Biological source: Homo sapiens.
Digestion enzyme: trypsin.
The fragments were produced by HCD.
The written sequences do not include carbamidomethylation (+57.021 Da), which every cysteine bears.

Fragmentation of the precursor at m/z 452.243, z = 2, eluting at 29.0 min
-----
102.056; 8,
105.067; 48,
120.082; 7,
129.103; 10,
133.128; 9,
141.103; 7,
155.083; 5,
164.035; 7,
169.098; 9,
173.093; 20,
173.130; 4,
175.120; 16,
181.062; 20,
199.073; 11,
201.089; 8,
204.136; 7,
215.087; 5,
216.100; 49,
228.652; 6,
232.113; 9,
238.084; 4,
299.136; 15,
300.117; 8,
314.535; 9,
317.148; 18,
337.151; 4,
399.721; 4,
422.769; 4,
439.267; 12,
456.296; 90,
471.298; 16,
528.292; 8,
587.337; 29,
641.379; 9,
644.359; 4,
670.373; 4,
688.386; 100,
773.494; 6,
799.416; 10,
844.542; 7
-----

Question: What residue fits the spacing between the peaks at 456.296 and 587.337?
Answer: The spacing of 131.041 matches methionine (M), whose residue mass is 131.040.

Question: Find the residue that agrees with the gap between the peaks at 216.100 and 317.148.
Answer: Delta = 101.048; match: threonine (T) (residue mass 101.048).

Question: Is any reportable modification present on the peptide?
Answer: No.

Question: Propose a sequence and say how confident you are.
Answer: {"SQTMPALR": "98%"}

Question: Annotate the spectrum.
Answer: y1+ at 175.120, y4+ at 456.296, y4++ at 228.652, y5+ at 587.337, y6+ at 688.386, b2+ at 216.100, b3+ at 317.148, y4-NH3+ at 439.267, y6-H2O+ at 670.373, y7-NH3+ at 799.416, y7-H2O++ at 399.721, b2-NH3+ at 199.073, b3-H2O+ at 299.136, PA-CO internal at 141.103, PA internal at 169.098

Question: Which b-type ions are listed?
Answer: b2 and b3.

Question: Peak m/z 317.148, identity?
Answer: m/z 317.148 is labelled b3+, which refers to the first 3 residues (SQT), charge 1+.

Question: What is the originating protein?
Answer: Dedicator of cytokinesis protein 11 (DOCK11, Q5JSL3), residues 1350 to 1357.